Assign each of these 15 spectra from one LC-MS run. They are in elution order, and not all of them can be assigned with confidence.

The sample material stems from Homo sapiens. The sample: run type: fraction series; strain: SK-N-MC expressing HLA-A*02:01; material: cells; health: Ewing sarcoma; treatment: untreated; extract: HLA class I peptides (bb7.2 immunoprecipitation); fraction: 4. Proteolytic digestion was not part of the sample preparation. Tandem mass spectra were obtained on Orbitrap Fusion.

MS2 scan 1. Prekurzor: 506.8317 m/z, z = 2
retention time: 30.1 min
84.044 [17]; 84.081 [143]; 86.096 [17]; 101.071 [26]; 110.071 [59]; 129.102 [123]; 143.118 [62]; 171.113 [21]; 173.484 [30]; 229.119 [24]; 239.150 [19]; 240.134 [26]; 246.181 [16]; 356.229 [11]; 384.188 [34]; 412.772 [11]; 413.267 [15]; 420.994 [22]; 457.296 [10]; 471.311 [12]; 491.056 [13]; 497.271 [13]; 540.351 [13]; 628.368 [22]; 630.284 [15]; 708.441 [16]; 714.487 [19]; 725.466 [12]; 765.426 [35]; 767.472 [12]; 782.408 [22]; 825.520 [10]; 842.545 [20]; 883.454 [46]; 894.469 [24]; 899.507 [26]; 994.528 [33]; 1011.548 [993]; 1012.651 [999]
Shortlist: {"AVQKLVQKV": "good"}
Annotation: 246.18 -> y2+ +KV; 714.49 -> y6+; 842.55 -> y7+ +Q; 471.31 -> y8++ +V; 171.11 -> b2+ +AV; 540.35 -> b5+ +QKL; 767.47 -> b7+ +VQ; 356.23 -> y3-H2O+; 825.52 -> y7-NH3+; 413.27 -> y7-NH3++; 143.12 -> a2+; 1012.65 -> precursor+; 84.04 -> imm(Q-NH3); 84.08 -> imm(K-NH3); 86.10 -> imm(L/I); 101.07 -> imm(Q)
Further peaks fit a co-eluting peptide: KTGEVLHEV/2 at m/z 506.28, with 384.19 -> y3+; 497.27 -> y4+; 628.37 -> b6+; 765.43 -> b7+; 782.41 -> y7+; 883.45 -> y8+; 894.47 -> b8+

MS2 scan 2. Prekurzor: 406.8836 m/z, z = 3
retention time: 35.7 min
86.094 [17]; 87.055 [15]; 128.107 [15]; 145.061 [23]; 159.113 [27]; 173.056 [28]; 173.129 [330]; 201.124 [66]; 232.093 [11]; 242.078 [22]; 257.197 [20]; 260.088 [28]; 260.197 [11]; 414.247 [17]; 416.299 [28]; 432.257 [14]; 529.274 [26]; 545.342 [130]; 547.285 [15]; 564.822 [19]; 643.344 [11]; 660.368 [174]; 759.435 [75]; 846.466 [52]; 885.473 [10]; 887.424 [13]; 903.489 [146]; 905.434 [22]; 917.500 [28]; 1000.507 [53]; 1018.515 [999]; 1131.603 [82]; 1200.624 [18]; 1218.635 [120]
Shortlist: {"SLDGSVDERKL": "firm"}
Annotation: 260.20 -> y2+ +KL; 416.30 -> y3+ +R; 545.34 -> y4+ +E; 660.37 -> y5+ +D; 759.44 -> y6+ +V; 846.47 -> y7+ +S; 903.49 -> y8+ +G; 1018.52 -> y9+ +D; 1131.60 -> y10+ +L; 201.12 -> b2+ +SL; 643.34 -> y5-NH3+; 885.47 -> y8-H2O+; 1000.51 -> y9-H2O+; 173.13 -> a2+; 1218.64 -> precursor+; 145.06 -> GS internal; 173.06 -> DG internal; 242.08 -> DGS-H2O internal; 260.09 -> DGS internal; 414.25 -> ERK internal; 529.27 -> DERK internal

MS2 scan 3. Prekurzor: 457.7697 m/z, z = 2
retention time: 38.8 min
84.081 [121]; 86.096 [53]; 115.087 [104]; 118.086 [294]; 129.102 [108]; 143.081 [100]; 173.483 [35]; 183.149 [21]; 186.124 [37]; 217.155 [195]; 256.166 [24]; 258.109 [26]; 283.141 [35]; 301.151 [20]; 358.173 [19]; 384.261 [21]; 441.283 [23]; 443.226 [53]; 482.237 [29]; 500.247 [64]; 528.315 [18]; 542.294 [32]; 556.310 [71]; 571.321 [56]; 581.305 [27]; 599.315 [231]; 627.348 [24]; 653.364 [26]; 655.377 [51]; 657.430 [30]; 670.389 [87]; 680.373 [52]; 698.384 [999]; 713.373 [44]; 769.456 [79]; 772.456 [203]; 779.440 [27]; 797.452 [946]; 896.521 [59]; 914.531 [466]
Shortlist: {"AADGKGVVVV": "firm"}
Annotation: 118.09 -> y1+ +V; 217.16 -> y2+ +V; 657.43 -> y7+; 772.46 -> y8+ +D; 143.08 -> b2+ +AA; 258.11 -> b3+ +D; 443.23 -> b5+ +GK; 500.25 -> b6+ +G; 599.32 -> b7+ +V; 698.38 -> b8+ +V; 797.45 -> b9+ +V; 482.24 -> b6-H2O+; 581.31 -> b7-H2O+; 680.37 -> b8-H2O+; 779.44 -> b9-H2O+; 115.09 -> a2+; 571.32 -> a7+; 670.39 -> a8+; 769.46 -> a9+; 914.53 -> precursor+; 186.12 -> GK internal; 256.17 -> GVV internal; 301.15 -> DGK internal; 358.17 -> DGKG internal; 384.26 -> KGVV internal; 84.08 -> imm(K-NH3)

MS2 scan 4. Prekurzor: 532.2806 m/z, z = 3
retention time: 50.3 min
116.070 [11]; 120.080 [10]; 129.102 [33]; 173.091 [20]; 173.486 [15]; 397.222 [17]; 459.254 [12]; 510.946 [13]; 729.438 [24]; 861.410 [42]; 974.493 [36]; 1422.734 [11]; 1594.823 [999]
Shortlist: {"RM[+15.9949]KEFLDSLASKGP": "tentative"}
Annotation: 116.07 -> y1+ +P; 173.09 -> y2+ +G; 459.25 -> y5+ +ASK; 1422.73 -> b12+; 510.95 -> precursor-CH4SO+++; 1594.82 -> precursor+; 120.08 -> imm(F)

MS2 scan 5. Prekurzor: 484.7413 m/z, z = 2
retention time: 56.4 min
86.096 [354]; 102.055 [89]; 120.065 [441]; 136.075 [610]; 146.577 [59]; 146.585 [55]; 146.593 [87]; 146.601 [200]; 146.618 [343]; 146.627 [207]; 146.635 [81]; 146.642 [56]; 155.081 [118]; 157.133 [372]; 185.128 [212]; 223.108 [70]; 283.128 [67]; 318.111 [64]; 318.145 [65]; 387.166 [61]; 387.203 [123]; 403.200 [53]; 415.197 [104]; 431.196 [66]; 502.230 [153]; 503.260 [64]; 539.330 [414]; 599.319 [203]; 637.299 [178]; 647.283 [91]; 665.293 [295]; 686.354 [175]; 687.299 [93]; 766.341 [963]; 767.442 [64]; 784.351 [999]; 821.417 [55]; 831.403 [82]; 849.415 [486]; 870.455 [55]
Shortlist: {"ALPPGYSYT": "firm"}
Annotation: 120.07 -> y1+ +T; 283.13 -> y2+ +Y; 687.30 -> y6+; 784.35 -> y7+ +P; 185.13 -> b2+ +AL; 599.32 -> b6+; 686.35 -> b7+ +S; 849.42 -> b8+ +Y; 102.06 -> y1-H2O+; 766.34 -> y7-H2O+; 831.40 -> b8-H2O+; 157.13 -> a2+; 821.42 -> a8+; 155.08 -> PG internal; 318.15 -> PGY internal; 415.20 -> PPGY internal; 502.23 -> PPGYS internal; 665.29 -> PPGYSY internal; 86.10 -> imm(L/I); 136.08 -> imm(Y)

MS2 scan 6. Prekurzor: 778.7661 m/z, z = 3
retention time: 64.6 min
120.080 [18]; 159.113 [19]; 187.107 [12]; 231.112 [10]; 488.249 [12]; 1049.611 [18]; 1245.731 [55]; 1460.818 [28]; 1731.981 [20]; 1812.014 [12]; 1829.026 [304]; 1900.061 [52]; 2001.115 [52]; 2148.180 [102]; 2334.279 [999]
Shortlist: {"SVFTAPTGISQPVGKVFVEKSR": "good"}
Annotation: 1049.61 -> y9+; 1245.73 -> y11+ +PV; 1460.82 -> y13+ +SQ; 1731.98 -> y16+ +TGI; 1829.03 -> y17+ +P; 1900.06 -> y18+ +A; 2001.12 -> y19+ +T; 2148.18 -> y20+ +F; 187.11 -> b2+ +SV; 1812.01 -> y17-NH3+; 488.25 -> b5-H2O+; 159.11 -> a2+; 2334.28 -> precursor+; 120.08 -> imm(F)

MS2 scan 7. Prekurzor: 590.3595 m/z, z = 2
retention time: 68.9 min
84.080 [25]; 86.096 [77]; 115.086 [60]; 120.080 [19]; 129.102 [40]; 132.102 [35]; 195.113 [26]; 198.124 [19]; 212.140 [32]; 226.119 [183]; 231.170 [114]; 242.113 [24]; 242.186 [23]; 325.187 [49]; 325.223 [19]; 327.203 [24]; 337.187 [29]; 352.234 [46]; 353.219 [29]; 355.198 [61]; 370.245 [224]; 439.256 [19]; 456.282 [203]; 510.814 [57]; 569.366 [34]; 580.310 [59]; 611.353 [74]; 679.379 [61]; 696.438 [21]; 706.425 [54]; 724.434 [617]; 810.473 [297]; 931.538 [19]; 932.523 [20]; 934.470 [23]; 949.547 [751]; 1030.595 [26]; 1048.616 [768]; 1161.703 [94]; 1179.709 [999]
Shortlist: {"KLQPGSLPQVL": "firm"}
Annotation: 132.10 -> y1+ +L; 231.17 -> y2+ +V; 456.28 -> y4+ +PQ; 569.37 -> y5+ +L; 810.47 -> y8+ +PGS; 242.19 -> b2+ +KL; 370.25 -> b3+ +Q; 611.35 -> b6+ +PGS; 724.43 -> b7+ +L; 949.55 -> b9+ +PQ; 1048.62 -> b10+ +V; 439.26 -> y4-NH3+; 352.23 -> b3-H2O+; 353.22 -> b3-NH3+; 706.43 -> b7-H2O+; 931.54 -> b9-H2O+; 932.52 -> b9-NH3+; 1030.60 -> b10-H2O+; 696.44 -> a7+; 1179.71 -> precursor+; 198.12 -> QP-CO internal; 226.12 -> QP internal; 242.11 -> PGS internal; 325.19 -> PQV internal; 355.20 -> PGSL internal; 580.31 -> PGSLPQ internal; 84.08 -> imm(K-NH3); 86.10 -> imm(L/I)

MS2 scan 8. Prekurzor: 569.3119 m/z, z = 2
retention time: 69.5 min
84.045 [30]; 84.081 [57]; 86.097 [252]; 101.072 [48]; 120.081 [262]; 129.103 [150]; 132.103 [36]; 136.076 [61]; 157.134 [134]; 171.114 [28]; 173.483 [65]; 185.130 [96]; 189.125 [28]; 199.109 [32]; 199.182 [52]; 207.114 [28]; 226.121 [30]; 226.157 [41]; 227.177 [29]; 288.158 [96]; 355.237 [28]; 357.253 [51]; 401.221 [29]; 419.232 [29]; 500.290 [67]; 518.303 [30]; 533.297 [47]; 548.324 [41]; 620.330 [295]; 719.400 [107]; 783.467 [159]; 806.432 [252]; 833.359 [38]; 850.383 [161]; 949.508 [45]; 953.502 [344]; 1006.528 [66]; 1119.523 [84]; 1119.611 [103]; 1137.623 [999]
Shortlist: {"ALFSVSDKTGL": "firm"}
Annotation: 132.10 -> y1+ +L; 189.13 -> y2+ +G; 533.30 -> y5+ +DKT; 620.33 -> y6+ +S; 719.40 -> y7+ +V; 806.43 -> y8+ +S; 953.50 -> y9+ +F; 185.13 -> b2+ +AL; 419.23 -> b4+ +FS; 518.30 -> b5+ +V; 949.51 -> b9+; 1006.53 -> b10+ +G; 171.11 -> y2-H2O+; 401.22 -> b4-H2O+; 500.29 -> b5-H2O+; 157.13 -> a2+; 1137.62 -> precursor+; 84.08 -> imm(K-NH3); 86.10 -> imm(L/I); 120.08 -> imm(F)

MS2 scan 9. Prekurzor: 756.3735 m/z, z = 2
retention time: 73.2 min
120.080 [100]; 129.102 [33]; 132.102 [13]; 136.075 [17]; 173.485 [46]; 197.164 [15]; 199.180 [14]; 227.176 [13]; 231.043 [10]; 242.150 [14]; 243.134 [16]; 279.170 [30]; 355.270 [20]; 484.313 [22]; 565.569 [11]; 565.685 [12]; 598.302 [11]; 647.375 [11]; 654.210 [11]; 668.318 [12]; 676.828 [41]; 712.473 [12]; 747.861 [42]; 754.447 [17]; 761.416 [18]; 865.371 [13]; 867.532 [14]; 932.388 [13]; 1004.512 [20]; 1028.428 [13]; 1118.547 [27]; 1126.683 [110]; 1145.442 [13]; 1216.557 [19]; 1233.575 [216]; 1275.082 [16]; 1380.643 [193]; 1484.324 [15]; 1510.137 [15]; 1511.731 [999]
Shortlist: {"KILEYNNENDFL": "firm"}
Annotation: 132.10 -> y1+ +L; 279.17 -> y2+ +F; 865.37 -> y7+; 1028.43 -> y8+ +Y; 355.27 -> b3+ +KIL; 484.31 -> b4+ +E; 647.38 -> b5+ +Y; 761.42 -> b6+ +N; 1004.51 -> b8+ +NE; 1118.55 -> b9+ +N; 1233.58 -> b10+ +D; 1380.64 -> b11+ +F; 1216.56 -> b10-NH3+; 747.86 -> precursor-NH3++; 1511.73 -> precursor+; 120.08 -> imm(F); 136.08 -> imm(Y)

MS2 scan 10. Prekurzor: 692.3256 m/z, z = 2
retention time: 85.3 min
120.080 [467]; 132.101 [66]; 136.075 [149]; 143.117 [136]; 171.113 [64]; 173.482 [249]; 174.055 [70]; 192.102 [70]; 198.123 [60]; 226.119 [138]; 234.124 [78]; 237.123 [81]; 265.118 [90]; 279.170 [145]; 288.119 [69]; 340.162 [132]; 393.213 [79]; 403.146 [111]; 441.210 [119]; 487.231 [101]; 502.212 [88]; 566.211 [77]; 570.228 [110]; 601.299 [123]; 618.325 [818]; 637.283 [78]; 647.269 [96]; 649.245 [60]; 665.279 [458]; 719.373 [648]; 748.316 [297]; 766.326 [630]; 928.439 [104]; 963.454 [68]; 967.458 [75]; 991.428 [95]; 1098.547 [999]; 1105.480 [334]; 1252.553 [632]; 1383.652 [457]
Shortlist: {"YTGEDVTPQNFL": "firm"}
Annotation: 132.10 -> y1+ +L; 279.17 -> y2+ +F; 393.21 -> y3+ +N; 618.33 -> y5+ +PQ; 719.37 -> y6+ +T; 265.12 -> b2+ +YT; 566.21 -> b5+ +GED; 665.28 -> b6+ +V; 766.33 -> b7+ +T; 991.43 -> b9+ +PQ; 1105.48 -> b10+ +N; 1252.55 -> b11+ +F; 601.30 -> y5-NH3+; 647.27 -> b6-H2O+; 748.32 -> b7-H2O+; 237.12 -> a2+; 637.28 -> a6+; 1383.65 -> precursor+; 198.12 -> PQ-CO internal; 226.12 -> PQ internal; 288.12 -> TGE internal; 340.16 -> PQN internal; 403.15 -> TGED internal; 441.21 -> TPQN internal; 487.23 -> PQNF internal; 120.08 -> imm(F); 136.08 -> imm(Y)

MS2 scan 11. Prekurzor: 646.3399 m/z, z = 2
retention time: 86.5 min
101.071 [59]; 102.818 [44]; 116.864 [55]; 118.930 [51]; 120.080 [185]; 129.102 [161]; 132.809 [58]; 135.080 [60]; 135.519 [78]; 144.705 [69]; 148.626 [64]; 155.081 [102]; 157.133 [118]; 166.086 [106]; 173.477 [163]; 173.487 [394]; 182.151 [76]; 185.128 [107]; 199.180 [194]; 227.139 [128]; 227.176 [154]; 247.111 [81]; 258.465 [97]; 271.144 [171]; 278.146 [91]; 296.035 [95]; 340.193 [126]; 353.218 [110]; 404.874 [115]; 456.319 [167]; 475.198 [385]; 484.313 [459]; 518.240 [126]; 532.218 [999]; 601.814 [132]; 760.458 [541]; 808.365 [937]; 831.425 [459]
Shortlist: {"LLSAVYLGPGCQA": "good"}
Annotation: 475.20 -> y5+; 532.22 -> y6+ +G; 808.37 -> y8+ +YL; 227.18 -> b2+ +LL; 484.31 -> b5+ +SAV; 760.46 -> b7+ +YL; 199.18 -> a2+; 456.32 -> a5+; 155.08 -> GP internal; 101.07 -> imm(Q)

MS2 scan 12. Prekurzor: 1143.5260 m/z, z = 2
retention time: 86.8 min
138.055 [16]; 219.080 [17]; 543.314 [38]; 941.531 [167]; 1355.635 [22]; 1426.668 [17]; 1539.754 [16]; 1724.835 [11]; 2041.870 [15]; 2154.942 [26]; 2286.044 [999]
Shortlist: {"AM[+15.9949]VDEGQLASEEEEAEHGLLL": "good"}
Annotation: 1355.64 -> y12+; 1426.67 -> y13+ +A; 1539.75 -> y14+ +L; 1724.84 -> y16+ +GQ; 219.08 -> b2+ +AM[+15.9949]; 2041.87 -> b19+; 2154.94 -> b20+ +L; 2286.04 -> precursor+

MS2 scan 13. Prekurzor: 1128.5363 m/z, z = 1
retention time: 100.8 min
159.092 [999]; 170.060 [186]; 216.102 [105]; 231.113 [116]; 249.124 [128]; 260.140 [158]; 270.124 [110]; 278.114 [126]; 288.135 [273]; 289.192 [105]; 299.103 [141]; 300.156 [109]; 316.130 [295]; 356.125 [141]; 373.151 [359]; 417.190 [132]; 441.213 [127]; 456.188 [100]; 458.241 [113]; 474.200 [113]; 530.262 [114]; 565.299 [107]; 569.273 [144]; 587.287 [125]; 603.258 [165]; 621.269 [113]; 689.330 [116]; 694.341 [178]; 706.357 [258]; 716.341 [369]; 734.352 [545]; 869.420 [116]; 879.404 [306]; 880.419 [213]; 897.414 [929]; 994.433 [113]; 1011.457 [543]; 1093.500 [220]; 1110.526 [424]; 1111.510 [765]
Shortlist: {"FTWEGLYNV": "firm"}
Annotation: 565.30 -> y5+; 694.34 -> y6+ +E; 880.42 -> y7+ +W; 249.12 -> b2+ +FT; 621.27 -> b5+ +WEG; 734.35 -> b6+ +L; 897.41 -> b7+ +Y; 1011.46 -> b8+ +N; 603.26 -> b5-H2O+; 716.34 -> b6-H2O+; 879.40 -> b7-H2O+; 994.43 -> b8-NH3+; 706.36 -> a6+; 869.42 -> a7+; 1110.53 -> precursor-H2O+; 1111.51 -> precursor-NH3+; 260.14 -> TW-CO internal; 270.12 -> TW-H2O internal; 278.11 -> YN internal; 288.14 -> TW internal; 300.16 -> EGL internal; 316.13 -> WE internal; 373.15 -> WEG internal; 474.20 -> TWEG internal; 159.09 -> imm(W)

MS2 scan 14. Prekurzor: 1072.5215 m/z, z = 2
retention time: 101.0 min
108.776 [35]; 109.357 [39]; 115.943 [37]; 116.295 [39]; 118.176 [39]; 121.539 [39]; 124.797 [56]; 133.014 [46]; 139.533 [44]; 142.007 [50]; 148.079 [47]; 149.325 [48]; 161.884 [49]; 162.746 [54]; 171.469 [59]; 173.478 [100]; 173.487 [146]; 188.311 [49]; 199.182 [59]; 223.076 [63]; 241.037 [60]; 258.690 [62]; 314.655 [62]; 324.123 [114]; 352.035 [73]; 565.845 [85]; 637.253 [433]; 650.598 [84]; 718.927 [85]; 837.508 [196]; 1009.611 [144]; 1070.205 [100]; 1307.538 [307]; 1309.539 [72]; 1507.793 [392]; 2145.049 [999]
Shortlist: {"LLLPTGLEPLDSEEPSETM[+15.9949]G": "tentative"}
Annotation: 223.08 -> y2+ +M[+15.9949]G; 324.12 -> y3+ +T; 637.25 -> y6+ +PSE; 1307.54 -> y12+; 837.51 -> b8+; 1507.79 -> b14+; 199.18 -> a2+

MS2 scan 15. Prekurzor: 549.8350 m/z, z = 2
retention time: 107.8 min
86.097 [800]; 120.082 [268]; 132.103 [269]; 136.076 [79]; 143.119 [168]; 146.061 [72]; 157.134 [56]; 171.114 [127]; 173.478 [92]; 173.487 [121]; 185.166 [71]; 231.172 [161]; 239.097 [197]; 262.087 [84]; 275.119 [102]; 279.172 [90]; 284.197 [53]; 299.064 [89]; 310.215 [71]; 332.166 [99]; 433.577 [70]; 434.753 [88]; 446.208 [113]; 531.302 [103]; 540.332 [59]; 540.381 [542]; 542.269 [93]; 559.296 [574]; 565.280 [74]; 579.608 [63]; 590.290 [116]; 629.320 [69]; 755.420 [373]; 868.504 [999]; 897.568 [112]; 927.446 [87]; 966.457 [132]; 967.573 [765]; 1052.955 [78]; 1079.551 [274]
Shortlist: {"ALM[+15.9949]NIPVLVL": "firm"}
Annotation: 132.10 -> y1+ +L; 231.17 -> y2+ +V; 540.38 -> y5+ +PVL; 332.17 -> b3+ +ALM[+15.9949]; 446.21 -> b4+ +N; 559.30 -> b5+ +I; 755.42 -> b7+ +PV; 868.50 -> b8+ +L; 967.57 -> b9+ +V; 542.27 -> b5-NH3+; 157.13 -> a2+; 531.30 -> a5+; 262.09 -> M[+15.9949]N internal; 310.22 -> IPV internal; 86.10 -> imm(L/I)